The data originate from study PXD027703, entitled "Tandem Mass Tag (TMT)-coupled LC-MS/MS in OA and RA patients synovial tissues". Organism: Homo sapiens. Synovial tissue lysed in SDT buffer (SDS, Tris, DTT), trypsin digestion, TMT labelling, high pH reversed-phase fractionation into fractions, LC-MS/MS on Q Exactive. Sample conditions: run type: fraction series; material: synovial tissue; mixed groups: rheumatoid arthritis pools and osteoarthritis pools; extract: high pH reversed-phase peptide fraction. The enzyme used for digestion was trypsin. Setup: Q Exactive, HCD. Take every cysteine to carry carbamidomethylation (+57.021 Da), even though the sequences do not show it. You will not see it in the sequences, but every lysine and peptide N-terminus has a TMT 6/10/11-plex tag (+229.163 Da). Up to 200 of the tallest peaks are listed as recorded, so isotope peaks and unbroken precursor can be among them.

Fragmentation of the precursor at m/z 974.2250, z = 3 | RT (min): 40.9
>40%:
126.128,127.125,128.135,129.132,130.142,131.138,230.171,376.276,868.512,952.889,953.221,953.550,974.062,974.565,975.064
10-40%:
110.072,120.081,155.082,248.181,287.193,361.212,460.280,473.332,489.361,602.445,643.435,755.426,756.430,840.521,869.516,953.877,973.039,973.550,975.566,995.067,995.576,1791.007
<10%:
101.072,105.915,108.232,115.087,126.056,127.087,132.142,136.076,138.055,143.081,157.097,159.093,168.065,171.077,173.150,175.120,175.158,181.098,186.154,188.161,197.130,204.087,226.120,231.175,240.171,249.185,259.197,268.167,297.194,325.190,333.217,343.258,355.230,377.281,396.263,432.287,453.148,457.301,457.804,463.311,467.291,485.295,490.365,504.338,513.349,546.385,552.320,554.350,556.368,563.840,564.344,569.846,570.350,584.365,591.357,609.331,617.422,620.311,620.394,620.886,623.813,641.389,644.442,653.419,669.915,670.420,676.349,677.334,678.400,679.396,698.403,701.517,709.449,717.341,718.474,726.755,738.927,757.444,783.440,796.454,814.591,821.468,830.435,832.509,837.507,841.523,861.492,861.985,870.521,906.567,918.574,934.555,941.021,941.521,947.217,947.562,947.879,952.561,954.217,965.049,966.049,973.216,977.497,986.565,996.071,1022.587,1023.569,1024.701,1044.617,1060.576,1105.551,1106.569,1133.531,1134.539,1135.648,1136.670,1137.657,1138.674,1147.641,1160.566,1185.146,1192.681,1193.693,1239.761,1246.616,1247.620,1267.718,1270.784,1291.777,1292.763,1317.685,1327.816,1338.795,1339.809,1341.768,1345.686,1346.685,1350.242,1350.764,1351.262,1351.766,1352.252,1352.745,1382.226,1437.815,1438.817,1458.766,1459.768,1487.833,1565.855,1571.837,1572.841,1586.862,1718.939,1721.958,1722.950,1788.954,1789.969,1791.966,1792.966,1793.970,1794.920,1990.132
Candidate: GPTVGGGLPGIGVQGLEGNLQM[Oxidation]PGIK
Conf.: 0.90
Mods: oxidation on M22
Molecular formula: C123[13C]8H220N32[15N]2O38S
Monoisotopic mass: 2919.6258 Da
Matched intensity: 54%
Bond coverage: 14 of 25
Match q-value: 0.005
Taxon: Homo sapiens
Peak identities:
mz,ion
101.072,Q immonium
126.128,reporter ion
127.125,reporter ion
128.135,reporter ion
129.132,reporter ion
130.142,reporter ion
131.138,reporter ion
132.142,reporter ion M+1
230.171,intact tag
231.175,intact tag M+1
259.197,a1
268.167,int GLP
287.193,b1
325.190,int GGLP
376.276,y1
377.281,y1 M+1
457.301,a3
467.291,b3-18
485.295,b3
489.361,y2
490.365,y2 M+1
546.385,y3
552.320,int PGIGVQ
556.368,a4
584.365,b4
641.389,b5
643.435,y4
644.442,y4 M+1
698.403,b6
755.426,b7
756.430,b7 M+1
840.521,a8
841.523,a8 M+1
868.512,b8
869.516,b8 M+1
870.521,b8 M+2
941.021,y16-18^2
941.521,y16-18^2 M+1
952.889,prec-64^3
953.221,prec-64^3 M+1
953.550,prec-64^3 M+2
953.877,prec-64^3 M+3
1022.587,b10
1192.681,b12
1193.693,b12 M+1
1267.718,y10-64
1291.777,b13